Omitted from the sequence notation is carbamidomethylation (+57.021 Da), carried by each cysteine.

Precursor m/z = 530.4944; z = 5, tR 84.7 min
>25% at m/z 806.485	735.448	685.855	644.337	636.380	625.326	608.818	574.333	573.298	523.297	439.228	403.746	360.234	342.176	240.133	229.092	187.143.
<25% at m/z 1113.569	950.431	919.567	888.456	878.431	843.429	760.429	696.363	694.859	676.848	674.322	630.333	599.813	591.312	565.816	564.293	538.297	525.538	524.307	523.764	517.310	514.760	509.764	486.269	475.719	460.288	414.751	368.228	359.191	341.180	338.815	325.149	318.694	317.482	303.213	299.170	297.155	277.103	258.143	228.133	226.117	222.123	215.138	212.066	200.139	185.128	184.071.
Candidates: {"EKTLGPDHPAVAATLNNLAVLYGKR": "high, 99%"}
PTMs: none; Precursor mass error: -3.4 ppm; Matched intensity: 73%; Bonds covered: 17 of 24; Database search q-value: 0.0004; Observed mass: 2647.436 Da
Matched peaks:
  185.128 internal LA
  187.143 internal TL-CO
  200.139 internal LN-CO
  215.138 internal TL
  228.133 internal LN
  229.092 internal NN
  240.133 b2-H2O
  258.143 b2
  299.170 internal NLA
  303.213 y2
  318.694 y5++
  341.180 b3-H2O
  342.176 internal LNN
  359.191 b3
  360.234 y3
  368.228 y6++
  403.746 y7++
  460.288 y8++
  514.760 b10-H2O++
  517.310 y9++
  523.297 y4
  523.764 b10++
  564.293 b11-H2O++
  565.816 y10-NH3++
  573.298 b11++
  574.333 y10++
  599.813 b12-H2O++
  608.818 b12++
  636.380 y5
  644.337 b13++
  685.855 b14-H2O++
  694.859 b14++
  735.448 y6
  806.485 y7
  878.431 b8
  919.567 y8

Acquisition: Species in the dataset: Homo sapiens and Doryteuthis pealeii. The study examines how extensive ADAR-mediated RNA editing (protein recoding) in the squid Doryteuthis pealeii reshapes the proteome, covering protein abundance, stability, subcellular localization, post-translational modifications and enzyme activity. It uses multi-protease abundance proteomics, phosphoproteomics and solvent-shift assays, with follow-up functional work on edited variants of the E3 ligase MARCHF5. Peptides were produced with trypsin as the protease. Instrument = Orbitrap Exploris 480; fragmentation = HCD.